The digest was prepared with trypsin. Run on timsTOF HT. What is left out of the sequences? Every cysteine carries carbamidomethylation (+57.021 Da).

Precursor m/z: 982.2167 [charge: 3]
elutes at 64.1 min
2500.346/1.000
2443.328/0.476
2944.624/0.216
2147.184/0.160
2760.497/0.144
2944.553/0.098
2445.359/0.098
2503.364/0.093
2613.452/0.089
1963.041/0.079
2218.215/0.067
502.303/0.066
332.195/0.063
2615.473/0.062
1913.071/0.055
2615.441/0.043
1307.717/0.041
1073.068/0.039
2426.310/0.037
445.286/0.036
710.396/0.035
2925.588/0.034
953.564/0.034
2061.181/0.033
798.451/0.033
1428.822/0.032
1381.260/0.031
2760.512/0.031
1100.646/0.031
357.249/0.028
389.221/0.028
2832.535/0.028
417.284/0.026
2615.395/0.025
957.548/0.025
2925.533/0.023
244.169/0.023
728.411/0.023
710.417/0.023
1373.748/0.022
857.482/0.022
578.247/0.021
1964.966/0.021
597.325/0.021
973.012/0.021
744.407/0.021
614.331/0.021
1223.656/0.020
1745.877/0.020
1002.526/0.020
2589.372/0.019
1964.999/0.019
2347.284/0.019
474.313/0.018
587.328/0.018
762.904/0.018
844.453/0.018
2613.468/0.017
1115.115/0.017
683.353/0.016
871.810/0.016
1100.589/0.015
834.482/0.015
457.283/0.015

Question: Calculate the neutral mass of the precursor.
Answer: 2943.628 Da, calculated as (m/z − 1.00728) × 3.

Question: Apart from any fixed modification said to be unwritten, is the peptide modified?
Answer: Nope.

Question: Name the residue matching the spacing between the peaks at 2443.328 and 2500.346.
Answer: The peaks are 57.018 apart, matching glycine (G) with residue mass 57.021.

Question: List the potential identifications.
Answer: IAFLGPQASFTQLAASQLFPKEELIPK 99%

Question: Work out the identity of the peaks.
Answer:
y2: 244.17
b3: 332.20
y3: 357.25
int. QLF: 389.22
a4: 417.28
b4: 445.29
b5: 502.30
int. PKEEL: 597.33
b7-NH3: 710.40
y6-H2O: 710.42
y6: 728.41
b8: 798.45
y24³⁺: 871.81
y8: 953.56
b21-NH3²⁺: 1100.59
y9: 1100.65
y12: 1428.82
y17: 1913.07
y19: 2147.18
y20: 2218.22
y22-NH3: 2426.31
y22: 2443.33
y23: 2500.35
y24: 2613.45
y25: 2760.50
precursor: 2944.62